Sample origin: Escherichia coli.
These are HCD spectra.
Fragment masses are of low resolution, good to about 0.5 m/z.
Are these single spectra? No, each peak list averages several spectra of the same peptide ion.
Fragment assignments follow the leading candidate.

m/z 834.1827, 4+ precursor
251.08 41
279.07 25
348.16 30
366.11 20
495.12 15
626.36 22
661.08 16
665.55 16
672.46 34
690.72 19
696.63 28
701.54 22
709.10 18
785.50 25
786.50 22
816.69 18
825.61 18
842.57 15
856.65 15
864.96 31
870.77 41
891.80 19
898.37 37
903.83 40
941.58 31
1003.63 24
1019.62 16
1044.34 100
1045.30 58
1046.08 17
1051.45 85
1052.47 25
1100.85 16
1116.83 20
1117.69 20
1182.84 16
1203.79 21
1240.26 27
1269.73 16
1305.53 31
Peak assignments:
a2 251.08
b2 279.07
b3-H2O 348.16
b3 366.11
b4-H2O 495.12
b5 626.36
y6 672.46
y19+++ 696.63
y7 785.50
b7 856.65
y23+++ 870.77
y8 898.37
y24+++ 903.83
y25+++ 941.58
y27+++ 1019.62
y19++ 1044.34
y20++ or b19-H2O++ 1100.85
y10 1116.83
y11 1203.79
y23++ 1305.53
Leading candidate: DYSFLVMDYLPPRPLDAHSAFILGQQIAR (99%)
Chemical formula: C154H233N39O42S; Calculated monoisotopic mass: 3332.7016 Da; Matched intensity: 55%; Cleavages seen: 12 of 28; Protein: Probable ketoamine kinase YniA (yniA, P77739); Residues whose order the peaks leave open: D1-Y2, D8-L10, P11-H18, A20-F21, G24-R29